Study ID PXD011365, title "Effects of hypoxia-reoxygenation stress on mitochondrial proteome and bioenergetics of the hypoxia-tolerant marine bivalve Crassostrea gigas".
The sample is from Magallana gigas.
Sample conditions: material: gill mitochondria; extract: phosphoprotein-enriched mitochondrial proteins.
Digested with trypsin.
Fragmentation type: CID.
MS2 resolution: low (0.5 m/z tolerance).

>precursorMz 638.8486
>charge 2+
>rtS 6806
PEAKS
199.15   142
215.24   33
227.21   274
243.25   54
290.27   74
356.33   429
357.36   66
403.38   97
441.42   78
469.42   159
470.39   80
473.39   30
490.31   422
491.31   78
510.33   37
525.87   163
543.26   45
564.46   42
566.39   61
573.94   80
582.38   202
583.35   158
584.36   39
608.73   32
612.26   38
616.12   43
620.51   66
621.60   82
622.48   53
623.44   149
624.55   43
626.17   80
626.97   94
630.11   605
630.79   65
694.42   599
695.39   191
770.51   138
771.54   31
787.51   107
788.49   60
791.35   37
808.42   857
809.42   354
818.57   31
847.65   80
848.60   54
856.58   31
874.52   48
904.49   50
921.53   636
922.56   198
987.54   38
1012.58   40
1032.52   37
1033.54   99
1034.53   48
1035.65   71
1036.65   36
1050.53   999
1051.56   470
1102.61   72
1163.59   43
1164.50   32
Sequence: ILEINGFSLDR 99%
Error: +0.3 ppm; Matched intensity: 85%; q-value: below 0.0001
Fragment assignments: {"199.15": "a2", "227.21": "b2", "290.27": "y2", "356.33": "b3", "357.36": "b3 isotope", "403.38": "y3", "441.42": "a4", "469.42": "b4", "490.31": "y4", "491.31": "y4 isotope", "525.87": "y9(2+)", "566.39": "b5-NH3", "582.38": "y10(2+)", "623.44": "b6-NH3", "624.55": "b6-NH3 isotope", "630.11": "precursor-H2O(2+)", "694.42": "y6", "695.39": "y6 isotope", "770.51": "b7-NH3", "771.54": "b7-NH3 isotope", "787.51": "b7", "788.49": "b7 isotope", "791.35": "y7-NH3", "808.42": "y7", "809.42": "y7 isotope", "856.58": "b8-H2O", "874.52": "b8", "904.49": "y8-NH3", "921.53": "y8", "922.56": "y8 isotope", "987.54": "b9", "1032.52": "y9-H2O", "1033.54": "y9-NH3", "1034.53": "y9-NH3 isotope", "1050.53": "y9", "1051.56": "y9 isotope", "1102.61": "b10", "1163.59": "y10", "1164.50": "y10 isotope"}